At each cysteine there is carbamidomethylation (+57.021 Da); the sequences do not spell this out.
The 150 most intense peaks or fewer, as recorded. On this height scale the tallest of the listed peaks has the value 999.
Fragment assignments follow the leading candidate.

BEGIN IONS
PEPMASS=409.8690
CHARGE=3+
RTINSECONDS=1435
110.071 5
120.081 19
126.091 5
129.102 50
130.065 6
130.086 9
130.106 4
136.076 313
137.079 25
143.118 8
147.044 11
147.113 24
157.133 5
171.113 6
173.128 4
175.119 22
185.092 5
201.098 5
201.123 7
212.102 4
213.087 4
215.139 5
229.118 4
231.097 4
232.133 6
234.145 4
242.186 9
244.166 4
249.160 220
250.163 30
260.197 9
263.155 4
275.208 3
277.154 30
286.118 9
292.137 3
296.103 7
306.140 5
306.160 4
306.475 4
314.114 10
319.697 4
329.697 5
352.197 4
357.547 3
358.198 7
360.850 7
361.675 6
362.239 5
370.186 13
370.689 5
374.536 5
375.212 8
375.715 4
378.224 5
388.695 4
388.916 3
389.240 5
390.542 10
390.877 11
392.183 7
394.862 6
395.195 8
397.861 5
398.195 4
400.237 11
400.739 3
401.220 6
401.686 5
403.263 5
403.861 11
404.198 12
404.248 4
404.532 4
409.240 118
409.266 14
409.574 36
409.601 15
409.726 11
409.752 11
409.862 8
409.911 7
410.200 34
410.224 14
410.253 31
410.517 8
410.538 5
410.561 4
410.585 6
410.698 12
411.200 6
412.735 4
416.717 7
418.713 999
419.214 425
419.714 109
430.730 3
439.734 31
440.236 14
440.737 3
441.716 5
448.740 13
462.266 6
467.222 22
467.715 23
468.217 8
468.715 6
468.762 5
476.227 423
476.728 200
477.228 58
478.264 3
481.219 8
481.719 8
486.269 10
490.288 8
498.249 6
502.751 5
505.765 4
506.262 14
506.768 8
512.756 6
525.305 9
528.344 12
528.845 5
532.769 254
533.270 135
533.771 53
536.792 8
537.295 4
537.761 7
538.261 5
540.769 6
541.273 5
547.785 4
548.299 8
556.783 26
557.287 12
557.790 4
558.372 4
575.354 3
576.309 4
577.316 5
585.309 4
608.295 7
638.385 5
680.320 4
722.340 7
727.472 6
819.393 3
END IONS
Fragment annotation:
- 175.119: y1
- 306.160: y2
- 370.186: y5 2+
- 418.713: y6 2+
- 476.227: y7 2+
- 532.769: y8 2+
- 277.154: b2
- 392.183: b3
- 608.295: y4-NH3
- 722.340: y5-NH3
- 361.675: y5-NH3 2+
- 819.393: y6-NH3
- 467.222: y7-H2O 2+
- 467.715: y7-NH3 2+
- 249.160: a2
- 404.198: precursor-NH3 3+
- 185.092: internal-DP-CO
- 201.123: internal-ID-CO
- 212.102: internal-PN
- 213.087: internal-DP
- 229.118: internal-ID
- 136.076: immonium Y
- 137.079: immonium Y M+1
- 250.163: a2 M+1
- 370.689: y5 2+ M+1
- 404.532: precursor-NH3 3+ M+1
- 419.214: y6 2+ M+1
- 419.714: y6 2+ M+2
- 468.217: y7-NH3 2+ M+1
- 468.715: y7-NH3 2+ M+2
- 476.728: y7 2+ M+1
- 477.228: y7 2+ M+2
- 533.270: y8 2+ M+1
- 533.771: y8 2+ M+2
Likeliest peptide: YIDPNYRMR [99%]
Modifications: none
Molecular formula: C54H82N16O15S
Monoisotopic mass: 1226.5866 Da
Precursor mass error: -1.2 ppm
Order taken from the database: N5-R7

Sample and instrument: Sample details: run type: standard. The fragmentation method was HCD. Source: synthetic peptides.